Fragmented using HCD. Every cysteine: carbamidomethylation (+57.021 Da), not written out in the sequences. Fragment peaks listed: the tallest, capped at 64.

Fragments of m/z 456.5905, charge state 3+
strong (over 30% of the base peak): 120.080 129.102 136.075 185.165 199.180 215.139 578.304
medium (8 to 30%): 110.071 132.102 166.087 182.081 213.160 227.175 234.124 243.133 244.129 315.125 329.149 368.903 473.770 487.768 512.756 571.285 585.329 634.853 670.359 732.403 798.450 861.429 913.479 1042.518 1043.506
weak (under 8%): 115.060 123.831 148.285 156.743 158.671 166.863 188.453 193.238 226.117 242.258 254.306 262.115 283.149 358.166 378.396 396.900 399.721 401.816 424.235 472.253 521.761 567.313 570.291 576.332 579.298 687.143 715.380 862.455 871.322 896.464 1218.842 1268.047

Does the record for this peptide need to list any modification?
No, nothing to report.

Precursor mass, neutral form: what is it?
The calculation (m/z − 1.00728) × 3 returns 1366.750 Da.

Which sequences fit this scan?
VILEDKVKNFY - confident, 99%

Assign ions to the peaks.
182.081 = y1, 329.149 = y2, 571.285 = y4, 670.359 = y5, 798.450 = y6, 913.479 = y7, 1042.518 = y8, 521.761 = y8 2+, 578.304 = y9 2+, 634.853 = y10 2+, 213.160 = b2, 512.756 = y8-H2O 2+, 585.329 = b10-NH3 2+, 185.165 = a2, 199.180 = int IL-CO, 215.139 = int LE-CO, 227.175 = int IL, 243.133 = int LE, 244.129 = int DK, 120.080 = Imm-F, 136.075 = Imm-Y

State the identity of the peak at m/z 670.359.
m/z 670.359, ion y5, the last 5 residues (VKNFY), charge 1+.

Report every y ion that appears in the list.
y1, y2, y4, y5, y6, y7, y8, y9 and y10.